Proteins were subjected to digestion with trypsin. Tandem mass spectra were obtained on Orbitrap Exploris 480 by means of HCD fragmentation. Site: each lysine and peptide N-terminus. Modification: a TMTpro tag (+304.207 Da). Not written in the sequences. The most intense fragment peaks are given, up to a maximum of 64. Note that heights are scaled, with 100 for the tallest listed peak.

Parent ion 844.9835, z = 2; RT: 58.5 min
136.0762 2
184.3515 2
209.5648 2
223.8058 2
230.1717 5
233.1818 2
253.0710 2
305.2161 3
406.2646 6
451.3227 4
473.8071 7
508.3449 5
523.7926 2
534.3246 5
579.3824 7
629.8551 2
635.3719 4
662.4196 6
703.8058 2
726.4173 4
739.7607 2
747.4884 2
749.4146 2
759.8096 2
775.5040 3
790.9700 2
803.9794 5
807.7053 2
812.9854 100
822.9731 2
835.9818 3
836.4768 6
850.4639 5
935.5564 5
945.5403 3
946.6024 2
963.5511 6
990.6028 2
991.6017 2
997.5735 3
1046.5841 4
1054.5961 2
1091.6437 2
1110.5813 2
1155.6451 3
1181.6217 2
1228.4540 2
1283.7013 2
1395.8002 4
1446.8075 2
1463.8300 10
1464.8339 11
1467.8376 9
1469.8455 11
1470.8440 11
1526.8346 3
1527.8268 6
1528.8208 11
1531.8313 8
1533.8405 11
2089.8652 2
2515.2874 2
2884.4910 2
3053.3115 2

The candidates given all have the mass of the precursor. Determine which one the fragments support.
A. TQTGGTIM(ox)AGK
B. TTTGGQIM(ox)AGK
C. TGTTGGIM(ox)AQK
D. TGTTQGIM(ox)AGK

A fits best. Count the b and y ions that match: 16 for A, 10 for B, 5 for C and 10 for D.

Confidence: near certain
Assigned peaks: y1+ (451.3227); y2+ (508.3449); y3+ (579.3824); y4+ (726.4173); y7+ (997.5735); y8+ (1054.5961); y9+ (1155.6451); y10+ (1283.7013); b1+ (406.2646); b2+ (534.3246); b3+ (635.3719); b5+ (749.4146); b6+ (850.4639); b7+ (963.5511); b8+ (1110.5813); b9+ (1181.6217); y4-CH4SO+ (662.4196); y5-CH4SO+ (775.5040); y8-CH4SO+ (990.6028); y9-CH4SO+ (1091.6437); b7-H2O+ (945.5403); b8-CH4SO+ (1046.5841); a7+ (935.5564); parent-CH4SO++ (812.9854); parent-H2O++ (835.9818); parent-NH3++ (836.4768); intact tag (305.2161); y8-CH4SO+ isotope (991.6017)